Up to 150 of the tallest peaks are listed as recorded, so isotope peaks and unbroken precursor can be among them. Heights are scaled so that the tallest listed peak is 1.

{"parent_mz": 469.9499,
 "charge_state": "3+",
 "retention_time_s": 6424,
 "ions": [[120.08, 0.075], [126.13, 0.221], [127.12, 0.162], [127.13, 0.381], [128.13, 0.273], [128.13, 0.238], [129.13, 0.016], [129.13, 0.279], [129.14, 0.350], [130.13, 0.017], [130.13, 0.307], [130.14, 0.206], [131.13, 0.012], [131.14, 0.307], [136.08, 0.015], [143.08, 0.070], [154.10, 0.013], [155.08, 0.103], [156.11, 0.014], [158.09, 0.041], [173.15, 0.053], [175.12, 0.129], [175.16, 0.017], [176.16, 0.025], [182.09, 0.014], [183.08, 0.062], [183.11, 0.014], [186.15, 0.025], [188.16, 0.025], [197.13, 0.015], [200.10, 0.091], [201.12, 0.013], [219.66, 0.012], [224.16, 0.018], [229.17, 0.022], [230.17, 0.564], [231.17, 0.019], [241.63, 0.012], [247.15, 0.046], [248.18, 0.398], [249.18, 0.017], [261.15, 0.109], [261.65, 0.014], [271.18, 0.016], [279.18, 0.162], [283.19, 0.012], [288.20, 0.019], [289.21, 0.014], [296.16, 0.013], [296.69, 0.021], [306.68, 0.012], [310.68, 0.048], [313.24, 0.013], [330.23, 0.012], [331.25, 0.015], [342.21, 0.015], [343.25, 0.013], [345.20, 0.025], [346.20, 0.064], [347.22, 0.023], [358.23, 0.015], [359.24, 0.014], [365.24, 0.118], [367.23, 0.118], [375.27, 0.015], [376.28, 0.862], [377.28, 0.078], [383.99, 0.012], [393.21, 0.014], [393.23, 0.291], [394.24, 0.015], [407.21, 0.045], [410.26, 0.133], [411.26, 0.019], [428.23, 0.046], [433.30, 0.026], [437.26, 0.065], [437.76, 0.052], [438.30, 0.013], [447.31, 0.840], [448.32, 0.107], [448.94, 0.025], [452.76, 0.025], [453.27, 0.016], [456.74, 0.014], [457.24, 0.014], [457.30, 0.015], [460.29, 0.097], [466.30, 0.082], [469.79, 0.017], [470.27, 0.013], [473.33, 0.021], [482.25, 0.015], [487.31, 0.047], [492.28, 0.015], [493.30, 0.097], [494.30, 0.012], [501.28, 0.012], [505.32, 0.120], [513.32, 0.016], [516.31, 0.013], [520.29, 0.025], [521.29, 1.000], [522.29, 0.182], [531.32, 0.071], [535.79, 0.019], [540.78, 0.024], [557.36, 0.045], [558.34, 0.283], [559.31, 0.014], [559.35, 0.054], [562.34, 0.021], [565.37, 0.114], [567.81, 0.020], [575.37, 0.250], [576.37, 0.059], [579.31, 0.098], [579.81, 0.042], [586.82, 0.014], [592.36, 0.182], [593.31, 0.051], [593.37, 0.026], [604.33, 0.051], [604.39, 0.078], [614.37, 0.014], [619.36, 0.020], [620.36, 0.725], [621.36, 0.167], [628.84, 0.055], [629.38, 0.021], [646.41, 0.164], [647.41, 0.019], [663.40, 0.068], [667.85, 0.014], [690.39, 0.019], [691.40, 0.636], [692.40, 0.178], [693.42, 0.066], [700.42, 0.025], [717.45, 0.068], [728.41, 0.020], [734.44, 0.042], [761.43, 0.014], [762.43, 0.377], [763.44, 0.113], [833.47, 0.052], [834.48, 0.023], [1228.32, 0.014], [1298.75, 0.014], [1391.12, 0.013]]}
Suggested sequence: [TMT6plex]-YQVAAAQAK[TMT6plex] [99%]
PTMs: a TMT 6/10/11-plex tag on the N-terminus and a TMT 6/10/11-plex tag on K9 | Formula: C58[13C]8H108N14[15N]2O17 | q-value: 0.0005 | From protein: Coiled-coil and C2 domain-containing protein 1A (CC2D1A, Q6P1N0) | Protein's organism: Homo sapiens | Residues whose order the peaks leave open: none
Fragment annotation:
126.13,tag reporter
127.12,tag reporter
127.13,tag reporter
128.13,tag reporter
128.13,tag reporter
129.13,tag reporter
129.13,tag reporter
129.14,tag reporter
130.13,tag reporter
130.13,tag reporter
130.14,tag reporter
131.13,tag reporter
131.14,tag reporter
136.08,immonium Y
143.08,internal-AA
200.10,internal-AQ
224.16,y2^2+
230.17,whole tag
231.17,whole tag 13C
365.24,a1
376.28,y1
377.28,y1 13C
393.23,b1
394.24,b1 13C
447.31,y2
448.32,y2 13C
493.30,a2
494.30,a2 13C
521.29,b2
522.29,b2 13C
557.36,y3-18
558.34,y3-17
559.35,y3-17 13C
575.37,y3
576.37,y3 13C
592.36,a3
593.37,a3 13C
620.36,b3
621.36,b3 13C
629.38,y4-17
646.41,y4
647.41,y4 13C
663.40,a4
691.40,b4
692.40,b4 13C
700.42,y5-17
717.45,y5
734.44,a5
762.43,b5
763.44,b5 13C
833.47,b6
834.48,b6 13C

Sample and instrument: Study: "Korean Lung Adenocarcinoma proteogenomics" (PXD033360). organism=Homo sapiens. Sample details: material: lung tissue; clinical group: never-smoker lung adenocarcinoma without EGFR or ALK alteration; extract: tryptic peptides, high-pH reversed-phase fraction, global proteome; fraction: 7. Peptides were generated by digestion with trypsin. Fragmentation was carried out by HCD, with Q Exactive as the instrument.